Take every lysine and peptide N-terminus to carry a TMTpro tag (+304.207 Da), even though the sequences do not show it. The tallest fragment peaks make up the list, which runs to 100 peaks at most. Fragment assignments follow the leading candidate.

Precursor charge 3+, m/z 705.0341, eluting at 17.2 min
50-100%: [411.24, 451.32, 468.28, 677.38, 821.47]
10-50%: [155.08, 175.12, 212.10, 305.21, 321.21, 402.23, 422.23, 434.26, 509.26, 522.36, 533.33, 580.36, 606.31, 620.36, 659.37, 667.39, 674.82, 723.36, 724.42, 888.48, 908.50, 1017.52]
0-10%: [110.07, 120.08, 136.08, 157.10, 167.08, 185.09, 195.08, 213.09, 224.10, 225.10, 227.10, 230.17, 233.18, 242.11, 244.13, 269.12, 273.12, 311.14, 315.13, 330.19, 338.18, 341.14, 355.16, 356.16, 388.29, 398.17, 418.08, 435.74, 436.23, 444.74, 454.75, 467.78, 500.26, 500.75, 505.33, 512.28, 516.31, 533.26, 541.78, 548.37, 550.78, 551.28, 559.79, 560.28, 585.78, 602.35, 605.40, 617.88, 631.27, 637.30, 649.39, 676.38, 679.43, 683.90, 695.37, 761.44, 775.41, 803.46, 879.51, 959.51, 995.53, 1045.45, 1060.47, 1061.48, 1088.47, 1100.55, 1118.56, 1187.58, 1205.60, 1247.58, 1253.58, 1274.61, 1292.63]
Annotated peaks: 821.47 (y5+), 677.38 (b4+), 411.24 (y5++), 451.32 (y1+), 533.33 (b2+), 724.42 (y4+), 620.36 (b3+), 667.39 (y3+), 888.48 (b6+), 434.26 (b1+), 580.36 (y2+), 212.10 (PN internal), 1017.52 (b7+), 659.37 (b4-H2O+), 155.08 (GP internal), 908.50 (y6+), 402.23 (y5-H2O++), 305.21 (intact tag), 995.53 (y7+), 341.14 (PNE internal), 454.75 (y6++), 1274.61 (b10-H2O+), 602.35 (b3-H2O+), 242.11 (SGP internal), 1205.60 (b9+), 1292.63 (b10+), 1118.56 (b8+), 269.12 (GPN internal), 224.10 (SGP-H2O internal), 167.08 (SP-H2O internal), 505.33 (a2+), 185.09 (SP internal), 1187.58 (b9-H2O+), 803.46 (y5-H2O+), 398.17 (GPNE internal), 157.10 (SP-CO internal), 356.16 (SGPN internal), 244.13 (VSG internal), 649.39 (y3-H2O+), 1100.55 (b8-H2O+)
Interpretation: EVSGPNETSSPGSEK [0.99]
Formula: C76[13C]14H147N19[15N]4O34 | Intensity explained: 60% | Backbone bonds with an ion: 13 of 14 | Protein match: SRC kinase signaling inhibitor 1 (Srcin1, Q9QWI6) | Position in protein: 1213-1227 | Taxon: Mus musculus | Precursor neutral mass: 2112.080 Da | Residues the ladder does not order: P5-N6

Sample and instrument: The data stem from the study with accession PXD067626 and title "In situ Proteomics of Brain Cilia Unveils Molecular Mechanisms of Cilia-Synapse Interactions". The sample was prepared from Mus musculus. Sample conditions: extract: streptavidin-enriched biotinylated proteins; fraction: fraction 2. Enzyme used for proteolysis: trypsin. Peptide fragmentation: HCD.